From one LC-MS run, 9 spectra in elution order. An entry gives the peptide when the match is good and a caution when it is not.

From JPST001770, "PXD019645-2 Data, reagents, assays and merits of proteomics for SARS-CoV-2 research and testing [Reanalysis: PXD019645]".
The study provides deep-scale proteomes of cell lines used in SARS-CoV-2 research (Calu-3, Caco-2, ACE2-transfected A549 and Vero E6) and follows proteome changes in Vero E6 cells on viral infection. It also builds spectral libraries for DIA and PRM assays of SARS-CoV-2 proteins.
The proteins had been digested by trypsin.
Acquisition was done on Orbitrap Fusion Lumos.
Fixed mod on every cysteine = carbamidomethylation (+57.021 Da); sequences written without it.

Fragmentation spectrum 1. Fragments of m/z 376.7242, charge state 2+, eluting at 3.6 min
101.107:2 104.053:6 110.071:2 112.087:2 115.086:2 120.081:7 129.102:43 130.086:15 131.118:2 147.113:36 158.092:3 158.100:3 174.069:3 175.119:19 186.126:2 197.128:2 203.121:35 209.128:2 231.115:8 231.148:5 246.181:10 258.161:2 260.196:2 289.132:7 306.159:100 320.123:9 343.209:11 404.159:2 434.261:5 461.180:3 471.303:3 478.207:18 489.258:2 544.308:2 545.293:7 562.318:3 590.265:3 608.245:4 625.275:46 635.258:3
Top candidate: no peptide assigned
Observed mass: 751.434 Da

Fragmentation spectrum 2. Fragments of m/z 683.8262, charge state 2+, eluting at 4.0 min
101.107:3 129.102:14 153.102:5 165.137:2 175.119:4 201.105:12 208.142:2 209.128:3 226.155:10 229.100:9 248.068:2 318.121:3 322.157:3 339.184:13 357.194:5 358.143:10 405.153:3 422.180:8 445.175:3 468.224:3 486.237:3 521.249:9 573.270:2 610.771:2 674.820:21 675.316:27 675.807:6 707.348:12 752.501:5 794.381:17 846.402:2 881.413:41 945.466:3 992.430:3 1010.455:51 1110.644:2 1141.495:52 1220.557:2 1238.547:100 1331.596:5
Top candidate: KPMESSSVVSCR [99%]
Modifications: only the fixed ones
Chemical formula: C54H95N17O20S2
Monoisotopic mass: 1365.6381 Da
Observed mass: 1365.638 Da
Peaks accounted for:
175.12  y1
422.18  y3
521.25  y4
707.35  y6
794.38  y7
881.41  y8
1010.46  y9
1141.50  y10
1238.55  y11
226.16  b2
357.19  b3
486.24  b4
573.27  b5
846.40  b8
945.47  b9
318.12  y2-NH3
405.15  y3-NH3
610.77  y11-H2O^2
208.14  b2-H2O
209.13  b2-NH3
339.18  b3-H2O
468.22  b4-H2O
101.11  a1
674.82  parent-H2O^2
675.32  parent-NH3^2
201.11  internal PM-CO
229.10  internal PM
248.07  internal SC
358.14  internal PME
445.18  internal PMES

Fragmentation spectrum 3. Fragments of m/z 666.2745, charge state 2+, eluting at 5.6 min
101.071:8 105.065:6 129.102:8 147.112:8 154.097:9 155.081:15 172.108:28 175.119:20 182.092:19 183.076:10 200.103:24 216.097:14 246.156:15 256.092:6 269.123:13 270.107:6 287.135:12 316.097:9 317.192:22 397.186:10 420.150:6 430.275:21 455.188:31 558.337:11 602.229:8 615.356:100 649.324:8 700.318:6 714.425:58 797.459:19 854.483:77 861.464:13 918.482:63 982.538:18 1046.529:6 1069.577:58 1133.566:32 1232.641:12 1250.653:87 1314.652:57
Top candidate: unidentified
Observed mass: 1330.534 Da
Some peaks fit a peptide that may have been co-isolated: QASQGM[Oxidation]VGQLAAR (2+), giving y1 175.12, b2 200.10, y2 246.16, b3 287.14, y3 317.19, y4 430.28, y5 558.34, y6 615.36, y7 714.43, y8 861.46, y9 918.48, y11 1133.57

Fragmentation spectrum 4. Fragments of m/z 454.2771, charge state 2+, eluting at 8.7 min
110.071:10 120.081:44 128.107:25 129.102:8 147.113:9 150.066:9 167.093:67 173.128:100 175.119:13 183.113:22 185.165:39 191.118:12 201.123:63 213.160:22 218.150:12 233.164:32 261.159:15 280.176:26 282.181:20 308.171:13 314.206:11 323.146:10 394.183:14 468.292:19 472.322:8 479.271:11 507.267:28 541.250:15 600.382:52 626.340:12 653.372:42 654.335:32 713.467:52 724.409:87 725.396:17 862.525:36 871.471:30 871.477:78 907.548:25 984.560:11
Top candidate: no confident match
Observed mass: 906.540 Da

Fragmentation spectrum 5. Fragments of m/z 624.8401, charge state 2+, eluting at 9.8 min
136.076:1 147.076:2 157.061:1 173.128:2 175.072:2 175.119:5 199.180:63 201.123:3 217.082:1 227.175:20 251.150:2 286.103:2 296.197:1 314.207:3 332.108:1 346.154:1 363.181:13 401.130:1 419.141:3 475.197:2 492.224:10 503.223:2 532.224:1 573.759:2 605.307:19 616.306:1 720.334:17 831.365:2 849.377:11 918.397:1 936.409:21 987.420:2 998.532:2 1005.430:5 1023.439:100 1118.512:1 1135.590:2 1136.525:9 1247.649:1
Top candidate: not identified
Observed mass: 1247.666 Da

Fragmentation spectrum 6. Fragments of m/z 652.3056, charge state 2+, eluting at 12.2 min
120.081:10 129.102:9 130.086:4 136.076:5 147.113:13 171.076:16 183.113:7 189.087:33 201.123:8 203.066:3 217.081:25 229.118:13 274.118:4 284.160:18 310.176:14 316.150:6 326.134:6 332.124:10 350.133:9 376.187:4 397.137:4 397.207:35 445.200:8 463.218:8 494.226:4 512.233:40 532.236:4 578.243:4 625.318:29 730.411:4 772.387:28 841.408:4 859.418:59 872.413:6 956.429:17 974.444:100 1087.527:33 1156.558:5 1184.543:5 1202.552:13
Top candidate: no confident match
Observed mass: 1302.597 Da

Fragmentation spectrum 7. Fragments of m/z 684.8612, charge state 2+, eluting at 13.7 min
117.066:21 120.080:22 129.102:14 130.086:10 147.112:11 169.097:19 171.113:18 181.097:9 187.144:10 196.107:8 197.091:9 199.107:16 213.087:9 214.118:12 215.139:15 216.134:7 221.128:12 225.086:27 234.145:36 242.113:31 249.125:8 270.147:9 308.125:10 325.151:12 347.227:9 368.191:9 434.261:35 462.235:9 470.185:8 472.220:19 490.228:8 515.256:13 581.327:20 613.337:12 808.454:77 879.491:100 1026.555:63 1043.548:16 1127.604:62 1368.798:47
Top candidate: no peptide assigned
Observed mass: 1367.708 Da

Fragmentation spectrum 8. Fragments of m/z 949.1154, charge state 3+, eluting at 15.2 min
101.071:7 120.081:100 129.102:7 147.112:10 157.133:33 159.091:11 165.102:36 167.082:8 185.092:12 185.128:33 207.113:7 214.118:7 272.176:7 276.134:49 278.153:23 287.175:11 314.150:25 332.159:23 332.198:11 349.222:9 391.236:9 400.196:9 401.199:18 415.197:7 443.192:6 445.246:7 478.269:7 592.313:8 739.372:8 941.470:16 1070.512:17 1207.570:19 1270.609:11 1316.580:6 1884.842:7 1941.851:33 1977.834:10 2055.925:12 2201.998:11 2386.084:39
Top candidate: none found
Observed mass: 2844.324 Da

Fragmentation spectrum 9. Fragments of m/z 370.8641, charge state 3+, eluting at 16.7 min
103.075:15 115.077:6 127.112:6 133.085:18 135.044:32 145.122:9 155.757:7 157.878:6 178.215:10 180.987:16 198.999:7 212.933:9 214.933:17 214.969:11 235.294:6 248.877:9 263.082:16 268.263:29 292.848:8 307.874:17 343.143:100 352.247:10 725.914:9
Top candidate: unidentified
Observed mass: 1109.570 Da